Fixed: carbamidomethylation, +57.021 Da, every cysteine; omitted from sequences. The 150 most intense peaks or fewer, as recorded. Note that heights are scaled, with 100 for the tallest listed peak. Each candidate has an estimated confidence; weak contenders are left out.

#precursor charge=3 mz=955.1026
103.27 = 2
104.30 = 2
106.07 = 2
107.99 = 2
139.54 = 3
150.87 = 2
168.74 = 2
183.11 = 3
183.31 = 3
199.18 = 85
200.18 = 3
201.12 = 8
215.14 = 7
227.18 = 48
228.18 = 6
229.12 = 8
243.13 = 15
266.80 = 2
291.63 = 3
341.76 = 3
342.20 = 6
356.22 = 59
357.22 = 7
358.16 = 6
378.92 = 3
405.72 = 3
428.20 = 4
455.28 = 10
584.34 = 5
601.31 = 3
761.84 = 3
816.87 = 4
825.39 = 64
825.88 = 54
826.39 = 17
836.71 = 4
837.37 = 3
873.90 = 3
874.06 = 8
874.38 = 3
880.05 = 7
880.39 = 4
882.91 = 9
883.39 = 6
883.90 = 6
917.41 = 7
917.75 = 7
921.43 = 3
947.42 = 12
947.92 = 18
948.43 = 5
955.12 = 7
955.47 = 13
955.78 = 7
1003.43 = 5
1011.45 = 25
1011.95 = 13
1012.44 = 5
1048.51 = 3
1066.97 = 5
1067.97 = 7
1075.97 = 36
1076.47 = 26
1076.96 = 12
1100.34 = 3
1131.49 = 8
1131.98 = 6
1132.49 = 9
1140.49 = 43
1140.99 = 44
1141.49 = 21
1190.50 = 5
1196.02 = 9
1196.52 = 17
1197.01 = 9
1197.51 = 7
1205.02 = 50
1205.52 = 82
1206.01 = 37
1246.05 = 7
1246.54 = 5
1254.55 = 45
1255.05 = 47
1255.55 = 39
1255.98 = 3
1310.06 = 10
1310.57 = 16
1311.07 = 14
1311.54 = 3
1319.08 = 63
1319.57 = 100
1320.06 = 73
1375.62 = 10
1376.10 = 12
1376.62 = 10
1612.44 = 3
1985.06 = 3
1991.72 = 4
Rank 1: IIEVEEEQEDPYLNDRCRGGGPCK, 90%
PTMs: only the fixed ones
Share of listed intensity explained: 74%
Bonds covered: 11 of 23
Source protein: Fibulin-1 (FBLN1, P23142)
Organism: Homo sapiens
Observed mass: 2862.286 Da
Labelled peaks:
- 199.18: a2
- 1205.52: y20++ isotope
- 825.39: y14++
- 1319.08: y22++
- 356.22: b3
- 825.88: y14++ isotope
- 1205.02: y20++
- 227.18: b2
- 1255.05: y21++ isotope
- 1254.55: y21++
- 1140.99: y19++ isotope
- 1140.49: y19++
- 1255.55: y21++ 2nd isotope
- 1206.01: y20++ 2nd isotope
- 1075.97: y18++
- 1076.47: y18++ isotope
- 1011.45: y17++
- 1141.49: y19++ 2nd isotope
- 947.92: y16++ isotope
- 1196.52: b10-H2O
- 826.39: y14++ 2nd isotope
- 1310.57: y22-H2O++ isotope
- 243.13: int IE
- 1311.07: y22-H2O++ 2nd isotope
- 1011.95: y17++ isotope
- 947.42: y16++
- 1310.06: y22-H2O++
- 1375.62: y23++
- 455.28: b4
- 882.91: y15++
- 1196.02: y20-H2O++
- 201.12: int EV-CO
- 1131.49: y19-H2O++
- 229.12: int EV
- 357.22: b3 isotope
- 917.41: y23+++
- 215.14: int IE-CO
- 1246.05: y21-NH3++
- 917.75: y23+++ isotope
- 342.20: int IEV
- 358.16: int EVE
- 228.18: b2 isotope
- 1246.54: y21-NH3++ isotope
- 584.34: b5
- 948.43: y16++ 2nd isotope
- 1066.97: b17++
- 816.87: y14-NH3++
- 200.18: a2 isotope
- 873.90: y15-H2O++

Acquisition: The sample was taken from Homo sapiens. Protein cleavage by trypsin. Fragmentation | HCD.